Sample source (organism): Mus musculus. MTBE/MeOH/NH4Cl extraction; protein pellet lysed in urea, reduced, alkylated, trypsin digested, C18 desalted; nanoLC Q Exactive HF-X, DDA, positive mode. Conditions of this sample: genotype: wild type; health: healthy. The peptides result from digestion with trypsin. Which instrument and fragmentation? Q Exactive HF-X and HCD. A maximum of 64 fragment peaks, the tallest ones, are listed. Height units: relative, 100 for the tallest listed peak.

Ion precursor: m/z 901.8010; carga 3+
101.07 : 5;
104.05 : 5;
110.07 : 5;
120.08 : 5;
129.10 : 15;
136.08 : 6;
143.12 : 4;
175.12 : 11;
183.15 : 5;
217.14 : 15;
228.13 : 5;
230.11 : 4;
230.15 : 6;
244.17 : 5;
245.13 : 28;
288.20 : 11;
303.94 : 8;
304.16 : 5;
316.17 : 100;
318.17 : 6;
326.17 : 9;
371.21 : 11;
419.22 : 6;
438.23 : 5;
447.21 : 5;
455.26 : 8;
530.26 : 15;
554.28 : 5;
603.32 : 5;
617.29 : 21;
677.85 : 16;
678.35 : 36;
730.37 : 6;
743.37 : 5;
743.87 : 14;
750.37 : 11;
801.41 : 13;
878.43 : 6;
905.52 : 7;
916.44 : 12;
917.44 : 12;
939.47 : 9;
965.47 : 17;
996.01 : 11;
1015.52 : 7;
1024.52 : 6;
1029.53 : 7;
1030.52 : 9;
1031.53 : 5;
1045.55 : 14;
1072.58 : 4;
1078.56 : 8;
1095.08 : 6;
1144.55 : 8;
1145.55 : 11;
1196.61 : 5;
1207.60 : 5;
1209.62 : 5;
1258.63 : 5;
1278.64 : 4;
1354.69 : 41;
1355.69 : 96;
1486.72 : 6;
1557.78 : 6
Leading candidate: TKPPLEPGTVLYEAELSQFAEDIR, probability 90%
Molecular formula: C122H191N29O40
Theoretical neutral mass: 2702.3803 Da
Error: +0.3 ppm
Explained intensity: 12%
Bond coverage: 9 of 23
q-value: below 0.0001
Taxon: Mus musculus
Neutral mass: 2702.381 Da
Assigned peaks: 101.07 is Q immonium | 120.08 is F immonium | 136.08 is Y immonium | 175.12 is y1 | 230.15 is b2 | 288.20 is y2 | 750.37 is y6 | 878.43 is y7 | 965.47 is y8 | 1078.56 is y9 | 1207.60 is y10 | 1278.64 is y11